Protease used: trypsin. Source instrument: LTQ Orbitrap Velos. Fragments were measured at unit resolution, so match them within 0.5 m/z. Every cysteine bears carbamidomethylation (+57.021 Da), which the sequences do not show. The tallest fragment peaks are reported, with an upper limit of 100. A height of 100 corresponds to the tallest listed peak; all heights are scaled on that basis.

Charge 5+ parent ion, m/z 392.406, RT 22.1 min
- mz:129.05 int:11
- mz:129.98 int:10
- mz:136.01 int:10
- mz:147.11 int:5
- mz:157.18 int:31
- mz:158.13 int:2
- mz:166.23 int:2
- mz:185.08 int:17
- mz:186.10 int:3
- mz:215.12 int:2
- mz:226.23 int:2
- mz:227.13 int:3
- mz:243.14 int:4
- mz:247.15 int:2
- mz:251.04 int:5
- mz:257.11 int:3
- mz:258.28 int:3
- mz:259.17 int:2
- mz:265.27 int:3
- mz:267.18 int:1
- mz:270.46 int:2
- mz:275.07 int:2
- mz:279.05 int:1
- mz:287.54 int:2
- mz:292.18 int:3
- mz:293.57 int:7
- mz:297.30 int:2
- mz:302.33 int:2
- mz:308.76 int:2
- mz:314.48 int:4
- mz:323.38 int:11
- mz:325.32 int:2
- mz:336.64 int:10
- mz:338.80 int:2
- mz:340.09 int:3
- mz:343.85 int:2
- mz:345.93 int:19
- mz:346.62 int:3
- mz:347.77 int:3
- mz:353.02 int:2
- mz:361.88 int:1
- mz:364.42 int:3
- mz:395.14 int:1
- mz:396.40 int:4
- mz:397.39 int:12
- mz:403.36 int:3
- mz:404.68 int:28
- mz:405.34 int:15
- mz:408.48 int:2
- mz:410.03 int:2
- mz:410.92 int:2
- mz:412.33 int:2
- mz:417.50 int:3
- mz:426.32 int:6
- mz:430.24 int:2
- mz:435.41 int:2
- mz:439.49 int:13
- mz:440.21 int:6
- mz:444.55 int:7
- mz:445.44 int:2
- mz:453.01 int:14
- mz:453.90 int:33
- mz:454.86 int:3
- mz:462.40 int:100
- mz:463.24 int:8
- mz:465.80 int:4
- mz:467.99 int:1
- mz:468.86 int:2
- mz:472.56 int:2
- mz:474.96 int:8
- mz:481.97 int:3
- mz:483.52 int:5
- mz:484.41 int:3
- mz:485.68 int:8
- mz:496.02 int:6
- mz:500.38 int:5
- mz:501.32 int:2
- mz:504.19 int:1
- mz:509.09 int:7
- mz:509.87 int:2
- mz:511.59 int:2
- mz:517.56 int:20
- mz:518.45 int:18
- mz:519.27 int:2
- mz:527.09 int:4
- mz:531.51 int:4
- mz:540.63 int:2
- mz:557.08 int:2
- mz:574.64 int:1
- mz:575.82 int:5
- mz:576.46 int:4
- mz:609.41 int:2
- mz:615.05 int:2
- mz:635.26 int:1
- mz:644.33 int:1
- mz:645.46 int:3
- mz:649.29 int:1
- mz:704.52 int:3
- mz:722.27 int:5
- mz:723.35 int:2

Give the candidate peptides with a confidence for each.
ALEHKVDLEDYKNQQK (0.99)

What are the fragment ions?
| m/z | ion |
|---|---|
| 129.05 | y1-H2O |
| 136.01 | Imm-Y |
| 147.11 | y1 |
| 157.18 | a2 |
| 185.08 | b2 |
| 275.07 | y2 |
| 323.38 | y5(2+) |
| 397.39 | b7(2+) |
| 403.36 | y3 |
| 404.68 | y6(2+) |
| 453.90 | b8(2+) |
| 462.40 | y7(2+) |
| 645.46 | y5 |

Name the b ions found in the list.
b2, b7 and b8.

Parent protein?
Fibrinogen alpha chain (JEQ12_007053, A0A835ZZ97), residues 216 to 231 (not unique: other genes encoding it, 1).

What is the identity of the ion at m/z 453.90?
m/z 453.90 is due to b8(2+), that is, the first 8 residues (ALEHKVDL), charge 2+.